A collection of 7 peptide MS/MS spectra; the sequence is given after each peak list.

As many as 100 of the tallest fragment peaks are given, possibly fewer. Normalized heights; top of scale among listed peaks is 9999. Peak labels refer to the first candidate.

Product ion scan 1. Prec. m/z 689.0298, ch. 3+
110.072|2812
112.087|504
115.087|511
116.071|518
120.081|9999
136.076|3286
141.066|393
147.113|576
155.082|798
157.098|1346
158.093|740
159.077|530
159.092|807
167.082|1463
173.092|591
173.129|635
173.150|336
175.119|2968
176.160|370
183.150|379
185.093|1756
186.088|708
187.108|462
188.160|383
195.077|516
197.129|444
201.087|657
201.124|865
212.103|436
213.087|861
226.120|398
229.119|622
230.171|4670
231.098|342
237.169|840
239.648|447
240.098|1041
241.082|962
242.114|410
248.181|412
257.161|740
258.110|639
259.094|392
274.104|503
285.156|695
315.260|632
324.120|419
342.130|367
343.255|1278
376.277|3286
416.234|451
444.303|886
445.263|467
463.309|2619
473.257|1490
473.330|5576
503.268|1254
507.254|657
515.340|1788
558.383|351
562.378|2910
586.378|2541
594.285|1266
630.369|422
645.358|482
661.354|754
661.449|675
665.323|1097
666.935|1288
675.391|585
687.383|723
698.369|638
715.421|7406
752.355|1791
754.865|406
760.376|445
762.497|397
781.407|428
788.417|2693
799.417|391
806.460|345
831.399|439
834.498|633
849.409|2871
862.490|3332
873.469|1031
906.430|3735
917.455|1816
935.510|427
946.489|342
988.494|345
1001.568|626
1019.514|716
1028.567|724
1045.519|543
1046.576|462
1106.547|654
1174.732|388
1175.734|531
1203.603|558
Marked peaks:
175.119  y1 +R
507.254  y5
594.285  y6 +S
665.323  y7 +A
752.355  y8 +S
849.409  y9 +P
906.430  y10 +G
1019.514  y11 +L
1106.547  y12 +S
1203.603  y13 +P
343.255  b1 +[TMT6plex]-L
444.303  b2 +T
515.340  b3 +A
586.378  b4 +A
715.421  b5 +E
862.490  b6 +F
1046.576  b8 +PS
158.093  y1-NH3
831.399  y9-H2O
1028.567  b8-H2O
315.260  a1
558.383  a4
834.498  a6
242.114  int. GPS
112.087  imm. R-NH3
120.081  imm. F
230.171  intact tag
Putative peptide: [TMT6plex]-LTAAEFPSLGPSASASSSR [very strong]

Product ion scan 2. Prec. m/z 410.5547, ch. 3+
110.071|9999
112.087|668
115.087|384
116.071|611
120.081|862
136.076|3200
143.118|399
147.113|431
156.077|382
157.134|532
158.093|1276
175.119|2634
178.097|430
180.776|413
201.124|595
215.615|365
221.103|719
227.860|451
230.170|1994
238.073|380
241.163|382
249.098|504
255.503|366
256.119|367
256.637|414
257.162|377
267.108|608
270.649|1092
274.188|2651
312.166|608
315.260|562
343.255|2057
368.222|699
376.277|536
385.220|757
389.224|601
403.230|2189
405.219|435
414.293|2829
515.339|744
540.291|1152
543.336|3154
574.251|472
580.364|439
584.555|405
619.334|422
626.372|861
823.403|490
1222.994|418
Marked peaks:
175.119  y1 +R
274.188  y2 +V
403.230  y3 +E
540.291  y4 +H
270.649  y4²⁺
343.255  b1 +[TMT6plex]-I
414.293  b2 +A
543.336  b3 +E
158.093  y1-NH3
257.162  y2-NH3
385.220  y3-H2O
823.403  y7-CH4SO
626.372  b4-CH4SO
315.260  a1
515.339  a3
389.224  precursor-CH4SO³⁺
249.098  int. HE-H2O
267.108  int. HE
110.071  imm. H
112.087  imm. R-NH3
230.170  intact tag
Putative peptide: [TMT6plex]-IAEM[Oxidation]HEVR [very strong]

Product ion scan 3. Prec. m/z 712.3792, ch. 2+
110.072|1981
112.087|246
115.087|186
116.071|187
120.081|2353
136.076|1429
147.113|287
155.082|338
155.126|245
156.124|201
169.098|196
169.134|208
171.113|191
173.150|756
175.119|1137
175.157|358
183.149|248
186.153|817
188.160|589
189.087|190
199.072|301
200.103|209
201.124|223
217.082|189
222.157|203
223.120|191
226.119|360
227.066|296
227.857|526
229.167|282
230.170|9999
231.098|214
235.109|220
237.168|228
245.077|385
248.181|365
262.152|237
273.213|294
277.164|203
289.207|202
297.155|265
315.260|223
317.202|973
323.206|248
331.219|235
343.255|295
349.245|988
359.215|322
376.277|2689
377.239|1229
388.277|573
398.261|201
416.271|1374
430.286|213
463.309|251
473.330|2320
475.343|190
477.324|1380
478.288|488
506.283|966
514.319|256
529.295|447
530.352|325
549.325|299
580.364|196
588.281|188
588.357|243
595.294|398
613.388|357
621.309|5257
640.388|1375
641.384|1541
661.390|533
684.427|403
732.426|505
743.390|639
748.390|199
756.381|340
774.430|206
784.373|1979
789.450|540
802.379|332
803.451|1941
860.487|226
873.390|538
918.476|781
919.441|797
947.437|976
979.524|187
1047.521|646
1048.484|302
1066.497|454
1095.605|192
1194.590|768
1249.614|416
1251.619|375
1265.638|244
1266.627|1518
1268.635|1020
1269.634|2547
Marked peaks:
376.277  y1 +K[TMT6plex]
477.324  y2 +T
640.388  y3 +Y
803.451  y4 +Y
918.476  y5 +D
1047.521  y6 +E
377.239  b1 +[TMT6plex]-F
506.283  b2 +E
621.309  b3 +D
784.373  b4 +Y
947.437  b5 +Y
1048.484  b6 +T
349.245  a1
478.288  a2
756.381  a4
919.441  a5
120.081  imm. F
136.076  imm. Y
230.170  intact tag
Putative peptide: [TMT6plex]-FEDYYTK[TMT6plex] [very strong]

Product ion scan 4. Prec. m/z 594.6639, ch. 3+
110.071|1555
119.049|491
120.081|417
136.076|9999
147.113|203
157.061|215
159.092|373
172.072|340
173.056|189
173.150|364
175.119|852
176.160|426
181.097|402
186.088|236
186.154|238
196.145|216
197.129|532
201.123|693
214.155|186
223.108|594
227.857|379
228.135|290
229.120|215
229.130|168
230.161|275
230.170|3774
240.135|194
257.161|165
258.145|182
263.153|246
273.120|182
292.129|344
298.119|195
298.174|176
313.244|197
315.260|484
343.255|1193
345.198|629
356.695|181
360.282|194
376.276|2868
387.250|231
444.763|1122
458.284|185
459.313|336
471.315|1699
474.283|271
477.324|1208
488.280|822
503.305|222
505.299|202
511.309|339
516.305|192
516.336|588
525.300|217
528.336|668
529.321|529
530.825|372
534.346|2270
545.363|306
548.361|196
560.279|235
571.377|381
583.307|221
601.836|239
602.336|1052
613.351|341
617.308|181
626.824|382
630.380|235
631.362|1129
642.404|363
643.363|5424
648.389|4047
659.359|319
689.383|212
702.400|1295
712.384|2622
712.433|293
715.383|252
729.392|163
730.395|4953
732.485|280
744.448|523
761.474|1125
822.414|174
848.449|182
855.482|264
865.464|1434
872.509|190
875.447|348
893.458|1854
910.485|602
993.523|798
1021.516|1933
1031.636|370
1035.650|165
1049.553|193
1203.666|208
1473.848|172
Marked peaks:
376.276  y1 +K[TMT6plex]
477.324  y2 +T
534.346  y3 +G
648.389  y4 +N
761.474  y5 +I
343.255  b1 +[TMT6plex]-L
471.315  b2 +Q
528.336  b3 +G
643.363  b4 +D
730.395  b5 +S
893.458  b6 +Y
1021.516  b7 +Q
459.313  y2-H2O
230.161  y2-H2O²⁺
516.336  y3-H2O
630.380  y4-H2O
631.362  y4-NH3
744.448  y5-NH3
872.509  y6-NH3
511.309  b3-NH3
712.384  b5-H2O
875.447  b6-H2O
315.260  a1
702.400  a5
865.464  a6
993.523  a7
172.072  int. NG
173.056  int. GD
186.088  int. QG
228.135  int. IN
273.120  int. NGT
292.129  int. YQ
136.076  imm. Y
230.170  intact tag
Putative peptide: [TMT6plex]-LQGDSYQINGTK[TMT6plex] [very strong]

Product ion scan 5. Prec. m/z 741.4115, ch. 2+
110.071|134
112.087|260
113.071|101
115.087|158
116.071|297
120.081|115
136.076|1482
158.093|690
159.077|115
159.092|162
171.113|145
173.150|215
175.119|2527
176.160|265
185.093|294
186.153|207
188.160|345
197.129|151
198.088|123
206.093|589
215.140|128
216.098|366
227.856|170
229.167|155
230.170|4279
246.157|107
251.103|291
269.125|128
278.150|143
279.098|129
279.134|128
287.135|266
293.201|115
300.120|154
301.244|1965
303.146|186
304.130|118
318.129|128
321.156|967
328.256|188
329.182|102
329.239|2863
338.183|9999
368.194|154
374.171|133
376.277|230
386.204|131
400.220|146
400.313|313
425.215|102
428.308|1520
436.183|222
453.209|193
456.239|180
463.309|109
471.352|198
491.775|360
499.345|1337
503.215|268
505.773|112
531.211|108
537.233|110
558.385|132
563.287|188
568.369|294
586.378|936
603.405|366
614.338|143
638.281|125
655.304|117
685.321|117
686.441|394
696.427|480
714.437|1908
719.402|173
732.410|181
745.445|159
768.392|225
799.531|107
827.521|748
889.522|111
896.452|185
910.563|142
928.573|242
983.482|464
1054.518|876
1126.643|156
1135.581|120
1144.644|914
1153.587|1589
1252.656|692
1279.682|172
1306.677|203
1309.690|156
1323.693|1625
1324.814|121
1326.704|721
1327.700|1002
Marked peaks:
175.119  y1 +R
338.183  y2 +Y
453.209  y3 +D
655.304  y5 +TT
768.392  y6 +L
896.452  y7 +Q
983.482  y8 +S
1054.518  y9 +A
1153.587  y10 +V
329.239  b1 +[TMT6plex]-V
428.308  b2 +V
499.345  b3 +A
586.378  b4 +S
714.437  b5 +Q
827.521  b6 +L
928.573  b7 +T
1144.644  b9 +TD
158.093  y1-NH3
321.156  y2-NH3
436.183  y3-NH3
537.233  y4-NH3
638.281  y5-NH3
1135.581  y10-H2O
568.369  b4-H2O
696.427  b5-H2O
910.563  b7-H2O
1126.643  b9-H2O
301.244  a1
400.313  a2
471.352  a3
558.385  a4
686.441  a5
799.531  a6
732.410  precursor-H2O²⁺
159.077  int. AS
171.113  int. VA
197.129  int. LT-H2O
198.088  int. SQ-H2O
215.140  int. LT
216.098  int. SQ
251.103  int. DY-CO
269.125  int. ASQ-H2O
279.098  int. DY
287.135  int. ASQ
300.120  int. TTD-H2O
318.129  int. TTD
329.182  int. SQL
386.204  int. VASQ
400.220  int. ASQL
112.087  imm. R-NH3
136.076  imm. Y
230.170  intact tag
Putative peptide: [TMT6plex]-VVASQLTTDYR [very strong]

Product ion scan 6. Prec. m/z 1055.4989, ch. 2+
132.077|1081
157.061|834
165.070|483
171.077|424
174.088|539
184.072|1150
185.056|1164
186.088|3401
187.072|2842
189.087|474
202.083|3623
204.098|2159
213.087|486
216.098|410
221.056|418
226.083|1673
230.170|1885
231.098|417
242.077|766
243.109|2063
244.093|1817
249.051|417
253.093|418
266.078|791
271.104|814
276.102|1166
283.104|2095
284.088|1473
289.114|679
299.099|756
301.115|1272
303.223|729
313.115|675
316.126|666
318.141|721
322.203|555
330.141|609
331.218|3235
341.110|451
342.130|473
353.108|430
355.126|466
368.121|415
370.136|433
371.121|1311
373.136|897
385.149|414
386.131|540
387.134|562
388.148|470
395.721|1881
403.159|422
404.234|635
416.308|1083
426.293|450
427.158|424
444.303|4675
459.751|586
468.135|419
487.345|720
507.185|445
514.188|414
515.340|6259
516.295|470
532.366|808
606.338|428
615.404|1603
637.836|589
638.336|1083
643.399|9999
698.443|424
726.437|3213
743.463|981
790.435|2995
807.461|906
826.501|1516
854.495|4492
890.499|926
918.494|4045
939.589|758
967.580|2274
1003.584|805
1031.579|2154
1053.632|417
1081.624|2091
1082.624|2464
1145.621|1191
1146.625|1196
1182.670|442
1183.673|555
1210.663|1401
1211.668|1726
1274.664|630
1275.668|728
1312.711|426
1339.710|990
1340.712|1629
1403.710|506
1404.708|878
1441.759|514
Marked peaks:
204.098  y2 +QG
318.141  y3 +N
331.218  b1 +[TMT6plex]-T
444.303  b2 +L
515.340  b3 +A
643.399  b4 +Q
790.435  b5 +M[Oxidation]
918.494  b6 +Q
1031.579  b7 +L
1145.621  b8 +N
1274.664  b9 +E
1403.710  b10 +E
186.088  y2-H2O
187.072  y2-NH3
301.115  y3-NH3
388.148  y4-NH3
426.293  b2-H2O
726.437  b5-CH4SO
854.495  b6-CH4SO
967.580  b7-CH4SO
1081.624  b8-CH4SO
1210.663  b9-CH4SO
1339.710  b10-CH4SO
303.223  a1
416.308  a2
487.345  a3
615.404  a4
890.499  a6
1003.584  a7
271.104  int. SNS-H2O
289.114  int. SNS
316.126  int. NSN
330.141  int. SNQ
355.126  int. NEE-H2O
373.136  int. NEE
403.159  int. SNSN
230.170  intact tag
1082.624  b8-CH4SO+i
1146.625  b8+i
1211.668  b9-CH4SO+i
1275.668  b9+i
Putative peptide: [TMT6plex]-TLAQM[Oxidation]QLNEETSNSNQG [very strong]

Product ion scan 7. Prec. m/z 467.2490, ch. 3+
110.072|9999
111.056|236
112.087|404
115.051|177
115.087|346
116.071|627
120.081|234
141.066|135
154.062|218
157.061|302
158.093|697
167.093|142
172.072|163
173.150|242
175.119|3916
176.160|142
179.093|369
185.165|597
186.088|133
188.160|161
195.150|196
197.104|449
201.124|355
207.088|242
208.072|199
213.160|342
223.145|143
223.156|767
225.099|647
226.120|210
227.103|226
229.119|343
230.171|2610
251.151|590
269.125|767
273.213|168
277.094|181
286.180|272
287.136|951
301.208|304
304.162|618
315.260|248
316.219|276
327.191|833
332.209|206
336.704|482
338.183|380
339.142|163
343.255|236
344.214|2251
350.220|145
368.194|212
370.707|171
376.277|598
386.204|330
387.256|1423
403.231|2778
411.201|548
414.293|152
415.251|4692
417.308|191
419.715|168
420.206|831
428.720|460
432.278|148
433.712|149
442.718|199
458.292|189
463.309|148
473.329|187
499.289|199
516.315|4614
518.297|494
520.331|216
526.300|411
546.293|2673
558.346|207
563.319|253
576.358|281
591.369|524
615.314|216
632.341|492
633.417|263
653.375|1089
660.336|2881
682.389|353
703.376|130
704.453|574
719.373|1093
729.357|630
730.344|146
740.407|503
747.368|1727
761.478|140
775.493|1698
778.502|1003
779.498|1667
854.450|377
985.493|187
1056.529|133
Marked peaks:
175.119  y1 +R
304.162  y2 +E
403.231  y3 +V
516.315  y4 +L
653.375  y5 +H
327.191  y5²⁺
740.407  y6 +S
370.707  y6²⁺
854.450  y7 +N
985.493  y8 +M
1056.529  y9 +A
344.214  b1 +[TMT6plex]-N
415.251  b2 +A
546.293  b3 +M
660.336  b4 +N
747.368  b5 +S
442.718  b6²⁺ +H
158.093  y1-NH3
287.136  y2-NH3
386.204  y3-NH3
499.289  y4-NH3
729.357  b5-H2O
730.344  b5-NH3
433.712  b6-H2O²⁺
316.219  a1
387.256  a2
518.297  a3
632.341  a4
719.373  a5
185.165  int. LV-CO
197.104  int. SH-CO
201.124  int. VE-CO
207.088  int. SH-H2O
213.160  int. LV
223.156  int. HL-CO
225.099  int. SH
229.119  int. VE
251.151  int. HL
338.183  int. SHL
339.142  int. NSH
350.220  int. HLV
110.072  imm. H
112.087  imm. R-NH3
230.171  intact tag
Putative peptide: [TMT6plex]-NAMNSHLVER [very strong]

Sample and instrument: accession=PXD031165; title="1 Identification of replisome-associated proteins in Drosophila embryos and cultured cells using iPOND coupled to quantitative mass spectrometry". Source organism: Drosophila melanogaster. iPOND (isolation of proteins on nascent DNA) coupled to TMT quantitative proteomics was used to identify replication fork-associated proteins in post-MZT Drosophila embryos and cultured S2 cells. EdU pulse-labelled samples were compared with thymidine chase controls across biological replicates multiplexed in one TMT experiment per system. Sample details: extract: iPOND streptavidin pull-down of EdU-labelled nascent chromatin; multiplexed conditions: EdU pulse and thymidine chase replicates. Cleavage enzyme: trypsin. Tandem mass spectra were obtained by HCD.